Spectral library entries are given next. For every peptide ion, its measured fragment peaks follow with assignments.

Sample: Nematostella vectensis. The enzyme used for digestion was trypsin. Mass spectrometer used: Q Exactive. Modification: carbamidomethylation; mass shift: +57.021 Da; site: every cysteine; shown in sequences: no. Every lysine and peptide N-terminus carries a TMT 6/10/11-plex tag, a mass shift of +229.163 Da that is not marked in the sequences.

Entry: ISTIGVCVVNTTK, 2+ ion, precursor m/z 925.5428
110.071 16.8, 115.087 3.2, 120.081 8.3, 133.043 4.5 "immonium C(cam)", 136.075 10.5,
138.055 4.2, 140.046 13.4, 156.076 8.4, 158.135 4.3, 164.047 3.2,
175.118 11.3, 176.159 11.6, 183.149 4.1, 188.159 9.2, 226.118 3.4,
230.169 100.0 "whole tag", 235.118 9.4, 242.113 4.4, 248.180 8.0, 253.129 9.7,
315.258 19.1 "a1", 343.252 30.4 "b1", 355.193 3.5, 376.274 33.2 "y1", 377.238 3.2,
430.286 10.9 "b2", 434.805 3.2, 473.328 5.1, 477.321 16.3 "y2", 487.306 3.8,
503.339 5.3 "a3", 508.870 3.4, 513.323 9.1 "b3-H2O", 531.332 19.9 "b3", 534.349 3.8,
578.369 7.0 "y3", 616.421 4.0 "a4", 626.405 4.4 "b4-H2O", 644.414 19.1 "b4", 692.411 13.7 "y4",
701.434 17.0 "b5", 772.507 5.8 "a6", 791.477 14.2 "y5", 800.505 12.9 "b6", 890.552 4.9 "y6",
898.572 3.2, 904.028 9.6, 960.532 5.6 "b7", 968.587 3.6, 1050.575 11.3 "y7",
1059.596 9.7 "b8", 1150.640 3.9, 1158.664 5.4 "b9", 1206.667 12.6 "y9", 1273.714 6.1,
1275.479 3.3, 1320.742 4.8, 1421.811 4.0, 1507.830 4.0 "y12", 1508.827 10.2,
1675.926 5.0, 1692.947 23.0, 1774.762 4.1, 1833.064 5.0
How sure: 0.99

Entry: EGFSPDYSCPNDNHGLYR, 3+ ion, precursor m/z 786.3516
105.066 7.7, 110.071 12.6 "immonium H", 116.016 4.3, 119.049 3.5, 120.080 3.3 "immonium F",
133.042 40.7 "immonium C(cam)", 136.075 100.0 "immonium Y", 140.046 4.6, 158.091 3.1 "y1-NH3", 167.081 3.6,
175.118 19.6 "y1", 176.159 3.6, 184.107 3.1 "int. PN-CO", 212.102 6.5 "int. PN", 213.086 30.7 "int. PD",
230.169 20.2 "whole tag", 251.101 3.3 "int. YS", 300.117 4.0 "int. SPD", 321.154 3.2 "y2-NH3", 327.129 5.3 "int. PND",
338.180 8.6 "y2", 359.211 8.7 "b1", 363.168 3.3, 376.274 10.4, 416.232 8.1 "b2",
422.702 3.1, 445.170 4.7, 447.310 6.4, 451.264 3.9 "y3", 508.286 23.4 "y4",
535.305 8.4 "a3", 560.394 5.0, 563.300 24.0 "b3", 576.263 7.5, 622.337 9.6 "a4",
632.321 9.2 "b4-H2O", 645.344 16.9 "y5", 650.331 61.5 "b4", 689.347 4.0, 742.361 3.4 "y6-NH3",
759.385 22.6 "y6", 862.410 83.0 "b6", 874.411 9.1 "y7", 900.392 7.6, 964.389 3.9,
971.429 3.4 "y8-NH3", 988.455 17.8 "y8", 997.475 3.8 "a7", 999.420 4.6, 1025.473 14.0 "b7",
1068.480 15.7 "y9-NH3", 1084.508 4.2 "a8", 1085.507 72.6 "y9", 1094.495 11.3 "b8-H2O", 1112.502 12.5 "b8",
1227.527 3.4 "y10-H2O", 1228.509 3.6 "y10-NH3", 1244.528 4.1, 1245.535 13.6 "y10", 1272.538 4.5 "b9",
1332.567 7.8 "y11", 1473.980 11.5, 1507.766 8.4, 1571.746 9.1
How sure: 0.99

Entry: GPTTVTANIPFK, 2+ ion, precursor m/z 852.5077
101.071 3.9, 102.055 2.9, 110.071 14.6, 120.081 4.8 "immonium F", 133.043 4.9,
136.075 22.5, 140.047 7.7, 158.136 6.6, 168.065 2.7, 175.118 12.7,
176.159 17.0, 183.149 2.7, 188.159 9.5, 230.170 99.2 "whole tag", 248.180 15.1,
259.196 5.4 "a1", 287.191 17.4 "b1", 369.210 2.8, 370.124 4.5, 376.275 42.8 "y1",
384.726 3.7, 420.244 5.8, 457.295 2.7 "a3", 462.271 2.8, 473.327 6.7,
485.290 6.1 "b3", 490.318 2.8, 499.166 3.0, 523.343 4.9 "y2", 542.313 3.3,
558.343 6.5 "a4", 571.850 4.0, 586.339 17.4 "b4", 620.395 100.0 "y3", 657.411 7.6 "a5",
675.357 2.8, 675.692 2.8, 685.405 17.2 "b5", 733.479 10.4 "y4", 786.453 12.4 "b6",
814.404 2.7, 820.455 2.7, 830.495 9.9 "y5-NH3", 847.526 5.8 "y5", 857.492 12.7 "b7",
918.560 8.7 "y6", 927.501 3.5, 943.534 5.6 "a8", 971.533 59.1 "b8", 1019.605 18.5 "y7",
1056.623 10.4 "a9", 1084.618 37.3 "b9", 1118.675 4.3 "y8", 1258.811 8.5, 1328.732 3.3 "b11",
1355.799 4.2, 1377.814 7.1, 1417.819 3.1 "y11", 1474.839 3.8, 1528.849 3.5,
1545.887 9.4, 1546.883 33.3, 1657.991 3.6, 1686.002 6.5
How sure: 0.99

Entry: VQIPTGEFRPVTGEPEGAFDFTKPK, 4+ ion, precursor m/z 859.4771
101.071 9.6 "immonium Q", 110.071 13.7, 120.080 33.8 "immonium F", 136.075 40.7, 158.135 9.9,
169.133 6.1 "int. PV-CO", 176.159 16.0, 188.159 7.1, 197.128 5.3 "int. PV", 214.154 8.4,
230.169 100.0 "whole tag", 300.167 7.6, 301.242 18.9 "a1", 329.237 34.0 "b1", 376.274 11.3 "y1",
457.295 46.4 "b2", 464.244 7.2, 473.327 83.0 "y2", 539.351 6.0, 542.384 15.3 "a3",
561.289 5.8, 570.379 45.8 "b3", 623.369 8.4, 644.355 5.9, 701.378 8.7,
708.355 5.9, 820.391 5.1, 830.582 14.9 "y3", 836.410 6.8, 921.570 7.4,
931.630 8.0 "y4", 933.465 13.9, 951.474 14.1, 954.542 18.9 "b7", 1046.545 6.6,
1064.557 12.3, 1078.698 99.2 "y5", 1092.924 16.4, 1193.722 11.2 "y6", 1257.710 22.5 "b9",
1340.791 10.4 "y7", 1468.849 12.1 "y9", 1560.780 5.4, 1708.939 5.3, 1712.943 5.7 "a14",
1740.939 27.8 "b14", 1967.036 6.4 "b16", 1982.055 6.3 "y14", 2024.051 5.3 "b17", 2095.116 6.1,
2178.173 10.2 "y16", 2357.187 23.0 "b20", 2481.343 24.3 "y18", 2708.382 8.2, 2792.875 6.6,
2865.505 31.7 "y22", 2934.563 5.4 "a23", 2962.560 16.8 "b23", 2978.586 6.6 "y23", 3106.650 10.8 "y24",
3205.717 7.3, 3277.755 63.4, 3388.880 25.7, 3417.873 14.5
How sure: 0.99

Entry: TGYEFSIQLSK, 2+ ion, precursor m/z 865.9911
100.103 3.4, 101.071 3.2 "immonium Q", 110.071 5.2, 120.081 2.8 "immonium F", 136.075 3.7 "immonium Y",
140.047 2.3, 158.135 5.1, 175.118 2.6, 176.159 22.1, 188.159 11.7,
229.165 2.3, 230.170 100.0 "whole tag", 233.128 2.0, 248.180 3.5, 287.191 4.5,
303.222 11.1 "a1", 313.243 2.1, 315.258 8.5, 331.217 18.6 "b1", 343.253 9.6,
376.275 27.0 "y1", 388.238 11.1 "b2", 463.306 35.2 "y2", 523.306 11.3 "a3", 551.301 14.4 "b3",
576.390 22.0 "y3", 652.348 8.9 "a4", 680.343 33.3 "b4", 686.439 2.7 "y4-H2O", 687.422 5.6 "y4-NH3",
704.448 24.6 "y4", 799.416 7.2 "a5", 817.532 10.7 "y5", 827.411 17.1 "b5", 843.977 5.0,
850.980 1.9, 886.449 5.4 "a6", 896.434 6.7 "b6-H2O", 904.564 14.9 "y6", 914.443 31.1 "b6",
981.520 1.8, 999.531 6.7 "a7", 1009.516 7.1 "b7-H2O", 1027.528 16.3 "b7", 1044.550 4.1,
1051.631 16.2 "y7", 1127.571 5.3, 1155.585 27.4 "b8", 1180.674 8.7 "y8", 1240.675 2.6 "a9",
1268.669 12.9 "b9", 1337.690 1.9 "b10-H2O", 1343.740 4.5 "y9", 1355.700 7.4 "b10", 1373.708 4.4,
1388.668 4.0, 1400.756 10.8 "y10", 1501.808 10.2, 1537.806 3.2, 1554.833 2.5,
1555.826 8.2, 1572.844 22.5, 1573.839 60.5, 1712.956 17.6
How sure: 0.99